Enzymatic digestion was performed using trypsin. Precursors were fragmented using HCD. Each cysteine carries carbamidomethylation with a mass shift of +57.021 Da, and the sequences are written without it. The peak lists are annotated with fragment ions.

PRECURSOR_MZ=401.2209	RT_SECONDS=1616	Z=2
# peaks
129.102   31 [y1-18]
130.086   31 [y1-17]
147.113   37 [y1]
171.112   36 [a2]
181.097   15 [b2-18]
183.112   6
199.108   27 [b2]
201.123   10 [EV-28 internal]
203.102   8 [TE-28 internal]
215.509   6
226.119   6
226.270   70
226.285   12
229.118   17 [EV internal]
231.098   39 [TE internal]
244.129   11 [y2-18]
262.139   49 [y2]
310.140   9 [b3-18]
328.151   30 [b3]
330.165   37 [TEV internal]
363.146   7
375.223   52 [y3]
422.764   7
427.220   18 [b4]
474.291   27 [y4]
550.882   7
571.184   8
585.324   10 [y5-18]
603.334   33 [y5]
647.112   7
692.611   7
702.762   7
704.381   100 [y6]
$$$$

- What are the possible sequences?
  PTEVLDK (0.99)

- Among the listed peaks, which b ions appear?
  b2, b3 and b4.

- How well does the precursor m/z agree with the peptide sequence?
  With a calculated m/z of 401.2213, the error comes to -0.9 ppm.

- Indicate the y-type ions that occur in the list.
  y1, y2, y3, y4, y5 and y6.